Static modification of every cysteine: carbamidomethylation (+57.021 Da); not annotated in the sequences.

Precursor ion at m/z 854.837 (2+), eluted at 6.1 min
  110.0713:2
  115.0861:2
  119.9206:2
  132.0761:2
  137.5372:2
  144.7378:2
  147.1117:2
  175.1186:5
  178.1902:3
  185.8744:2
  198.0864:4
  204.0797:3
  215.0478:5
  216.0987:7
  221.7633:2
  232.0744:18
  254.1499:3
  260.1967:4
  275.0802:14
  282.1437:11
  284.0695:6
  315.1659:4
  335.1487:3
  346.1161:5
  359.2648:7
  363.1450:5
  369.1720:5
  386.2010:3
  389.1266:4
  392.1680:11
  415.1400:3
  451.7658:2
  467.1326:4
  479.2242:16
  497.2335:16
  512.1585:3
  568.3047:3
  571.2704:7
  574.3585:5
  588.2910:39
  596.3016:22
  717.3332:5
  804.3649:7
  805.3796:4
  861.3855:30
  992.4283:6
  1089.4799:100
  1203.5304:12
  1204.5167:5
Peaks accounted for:
- y10, 1089.4799
- y5, 588.2910
- y8, 861.3855
- b2, 232.0744
- CN internal, 275.0802
- y11, 1203.5304
- y3, 392.1680
- y7, 804.3649
- y9, 992.4283
- b3, 346.1161
- y1, 175.1186
- y6, 717.3332
- PVG internal, 254.1499
- a2, 204.0797
- y2, 335.1487
Peptide call: ACNCNPMGSEPVGCR (0.99)
Mods: only the fixed ones; Theoretical neutral mass: 1707.6586 Da; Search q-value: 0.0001; Precursor neutral mass: 1707.659 Da; Stretches of unproven order: A1-C2, P11-V12

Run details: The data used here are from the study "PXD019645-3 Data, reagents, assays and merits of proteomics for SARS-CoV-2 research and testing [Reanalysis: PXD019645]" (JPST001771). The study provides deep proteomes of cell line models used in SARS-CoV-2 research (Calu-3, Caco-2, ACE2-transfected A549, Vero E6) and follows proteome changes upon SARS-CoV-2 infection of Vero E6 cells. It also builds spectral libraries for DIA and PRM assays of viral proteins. Recorded for this sample: material: cells. Proteins were digested with trypsin. Tandem mass spectra were obtained on Orbitrap Fusion Lumos.